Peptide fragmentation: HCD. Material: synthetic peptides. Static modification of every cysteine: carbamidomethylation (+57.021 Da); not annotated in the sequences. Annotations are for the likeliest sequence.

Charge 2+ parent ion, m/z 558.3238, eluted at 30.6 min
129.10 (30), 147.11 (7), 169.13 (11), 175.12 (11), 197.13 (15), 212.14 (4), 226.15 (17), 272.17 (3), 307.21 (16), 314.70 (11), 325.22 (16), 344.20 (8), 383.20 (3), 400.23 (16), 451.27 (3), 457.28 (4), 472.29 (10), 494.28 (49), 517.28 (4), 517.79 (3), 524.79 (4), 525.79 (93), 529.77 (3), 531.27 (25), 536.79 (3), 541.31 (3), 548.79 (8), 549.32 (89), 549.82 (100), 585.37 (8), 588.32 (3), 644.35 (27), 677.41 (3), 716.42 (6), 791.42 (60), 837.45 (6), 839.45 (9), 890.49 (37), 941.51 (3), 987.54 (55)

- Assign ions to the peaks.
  {"169.13": "internal PV-CO", "175.12": "y1", "197.13": "internal PV", "226.15": "b2", "307.21": "b3-H2O", "325.22": "b3", "344.20": "internal PVF", "383.20": "y3-NH3", "400.23": "y3", "457.28": "internal PVFI", "472.29": "b4", "494.28": "y8 2+", "531.27": "y4", "549.32": "p-H2O 2+", "549.82": "p-NH3 2+", "585.37": "b5", "588.32": "internal PVFIM", "644.35": "y5", "716.42": "b6", "791.42": "y6", "890.49": "y7", "987.54": "y8"}

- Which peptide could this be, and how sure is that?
  KPVFIMPQR (confidence 99%)

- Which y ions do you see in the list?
  y1, y3, y4, y5, y6, y7 and y8.

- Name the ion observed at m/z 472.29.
  The identity of the m/z 472.29 peak is b4: the first 4 residues (KPVF), charge 1+.

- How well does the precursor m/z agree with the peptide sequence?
  Error +0.8 ppm vs. calculated m/z 558.3233.